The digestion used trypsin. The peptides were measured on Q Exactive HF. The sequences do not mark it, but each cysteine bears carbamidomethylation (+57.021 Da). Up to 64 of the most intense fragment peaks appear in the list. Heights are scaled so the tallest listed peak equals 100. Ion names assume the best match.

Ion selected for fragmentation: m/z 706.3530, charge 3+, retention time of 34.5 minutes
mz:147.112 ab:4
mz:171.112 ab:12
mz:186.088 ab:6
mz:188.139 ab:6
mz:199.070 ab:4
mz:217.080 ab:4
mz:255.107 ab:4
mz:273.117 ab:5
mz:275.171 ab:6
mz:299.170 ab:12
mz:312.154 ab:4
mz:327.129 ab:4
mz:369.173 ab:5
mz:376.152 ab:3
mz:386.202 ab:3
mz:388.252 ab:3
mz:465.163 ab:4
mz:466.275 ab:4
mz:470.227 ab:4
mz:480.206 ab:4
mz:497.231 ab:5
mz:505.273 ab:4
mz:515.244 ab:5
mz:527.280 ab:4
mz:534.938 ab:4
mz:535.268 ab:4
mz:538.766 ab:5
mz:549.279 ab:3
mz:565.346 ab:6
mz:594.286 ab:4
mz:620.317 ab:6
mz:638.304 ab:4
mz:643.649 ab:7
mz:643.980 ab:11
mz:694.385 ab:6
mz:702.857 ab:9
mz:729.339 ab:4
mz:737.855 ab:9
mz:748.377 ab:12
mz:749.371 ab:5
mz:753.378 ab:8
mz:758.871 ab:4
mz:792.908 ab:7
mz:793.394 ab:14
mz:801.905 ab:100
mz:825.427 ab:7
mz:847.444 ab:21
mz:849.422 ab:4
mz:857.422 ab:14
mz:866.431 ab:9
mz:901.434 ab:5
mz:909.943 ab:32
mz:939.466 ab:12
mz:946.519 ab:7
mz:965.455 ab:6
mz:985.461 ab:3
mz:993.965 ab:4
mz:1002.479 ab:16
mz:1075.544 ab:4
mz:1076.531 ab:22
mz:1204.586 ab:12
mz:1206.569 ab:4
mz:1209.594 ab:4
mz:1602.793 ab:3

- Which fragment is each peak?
  801.905	y13++
909.943	y15++
1076.531	y8
1002.479	y17++
793.394	y13-NH3++
857.422	y14-H2O++
1204.586	y9
171.112	b2
299.170	b3
939.466	y7
702.857	y11++
866.431	y14++
753.378	y12++
825.427	y6
186.088	internal GQ
694.385	y5
965.455	y16-NH3++
565.346	y4
901.434	y15-NH3++
538.766	y8++
273.117	internal GQS
497.231	b5-H2O
515.244	b5
369.173	b4-NH3
638.304	b12-NH3++
993.965	y17-NH3++
594.286	b6-H2O
199.070	internal SE-H2O
255.107	internal GQS-H2O
217.080	internal SE
147.112	y1
527.280	internal PTSLQ
466.275	y3
1602.793	y13
386.202	b4

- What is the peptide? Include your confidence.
  LGQSEPTSLQHNMEVYRK (99%)

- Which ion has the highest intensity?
  Ion y13++ is the peak at m/z 801.905: the last 13 residues (PTSLQHNMEVYRK), charge 2+.

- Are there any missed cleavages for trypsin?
  1 left uncut: after R17.

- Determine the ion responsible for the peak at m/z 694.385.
  The ion y5 accounts for m/z 694.385: the last 5 residues (EVYRK), charge 1+.

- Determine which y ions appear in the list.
  y1, y3, y4, y5, y6, y7, y8, y9, y11, y12, y13, y14, y15 and y17.